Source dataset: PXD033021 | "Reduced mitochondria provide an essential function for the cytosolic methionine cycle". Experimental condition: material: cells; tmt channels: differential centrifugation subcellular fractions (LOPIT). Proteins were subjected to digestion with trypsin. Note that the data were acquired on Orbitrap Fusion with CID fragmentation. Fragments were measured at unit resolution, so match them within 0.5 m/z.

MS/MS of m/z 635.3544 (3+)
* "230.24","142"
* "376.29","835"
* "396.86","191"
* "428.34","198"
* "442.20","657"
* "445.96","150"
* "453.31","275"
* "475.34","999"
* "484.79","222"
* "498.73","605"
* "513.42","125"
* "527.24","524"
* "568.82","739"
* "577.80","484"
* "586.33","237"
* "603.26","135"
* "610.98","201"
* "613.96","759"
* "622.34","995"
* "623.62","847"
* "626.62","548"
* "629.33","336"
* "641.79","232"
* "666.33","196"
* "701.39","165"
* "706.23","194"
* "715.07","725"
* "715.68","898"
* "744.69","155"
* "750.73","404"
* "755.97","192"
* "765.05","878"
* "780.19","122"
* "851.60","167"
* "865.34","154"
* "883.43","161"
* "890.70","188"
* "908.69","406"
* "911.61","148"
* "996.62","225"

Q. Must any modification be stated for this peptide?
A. Yes, this peptide carries a TMT 6/10/11-plex tag on the N-terminus, carbamidomethylation on C6 and a TMT 6/10/11-plex tag on K13.

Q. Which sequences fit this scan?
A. [TMT6plex]-GHELGC[Carbamidomethyl]IGTQFVK[TMT6plex]
Estimated probability: 99%

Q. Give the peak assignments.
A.
- 376.29: y1
- 475.34: y2
- 622.34: y3
- 750.73: y4
- 851.60: y5
- 908.69: y6
- 666.33: b4
- 883.43: b6
- 442.20: b6++
- 996.62: b7
- 498.73: b7++
- 527.24: b8++
- 577.80: b9++
- 641.79: b10++
- 715.68: b11++
- 765.05: b12++
- 445.96: y6-H2O++
- 610.98: y9-H2O++
- 865.34: b6-H2O
- 568.82: b9-H2O++
- 755.97: b12-H2O++
- 629.33: prec-H2O+++

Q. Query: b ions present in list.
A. b4, b6, b7, b8, b9, b10, b11 and b12.